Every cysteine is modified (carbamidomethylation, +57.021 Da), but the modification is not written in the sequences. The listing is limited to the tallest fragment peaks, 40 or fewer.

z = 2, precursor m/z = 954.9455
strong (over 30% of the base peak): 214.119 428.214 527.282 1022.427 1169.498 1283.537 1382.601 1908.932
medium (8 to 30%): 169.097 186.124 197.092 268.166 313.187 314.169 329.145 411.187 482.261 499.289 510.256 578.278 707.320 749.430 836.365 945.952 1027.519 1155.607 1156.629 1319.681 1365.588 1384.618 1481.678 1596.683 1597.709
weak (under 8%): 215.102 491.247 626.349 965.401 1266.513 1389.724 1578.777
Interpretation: VNVDVVNFGEEESNTEK [99%]
PTMs: none
Precursor mass error: +0.8 ppm
Backbone bonds with an ion: 12 of 16
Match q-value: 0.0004
Protein match: 26S proteasome non-ATPase regulatory subunit 4 (NEMVEDRAFT_v1g236108, A7SYY2)
Protein's organism: Nematostella vectensis
Precursor neutral mass: 1907.876 Da
Residues whose order the peaks leave open: V1-N2, N14-K17
Annotation: b2 at 214.119 | y11 at 1283.537 | y9 at 1022.427 | b4 at 428.214 | y12 at 1382.601 | y10 at 1169.498 | b5 at 527.282 | int. VDV at 314.169 | int. NVD at 329.145 | b3 at 313.187 | y5 at 578.278 | b4-NH3 at 411.187 | y7 at 836.365 | b5-NH3 at 510.256 | y14 at 1596.683 | a2 at 186.124 | y6 at 707.320 | a5 at 499.289 | y13 at 1481.678 | b2-NH3 at 197.092 | y12-NH3 at 1365.588 | int. VD at 215.102 | y8 at 965.401 | y11-NH3 at 1266.513 | b6 at 626.349 | y4 at 491.247

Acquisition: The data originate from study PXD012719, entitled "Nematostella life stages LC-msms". The sample analysed here came from Nematostella vectensis. For digestion, trypsin was used. The instrument in this experiment was Q Exactive. Note that fragments of known charge are reported as if singly charged.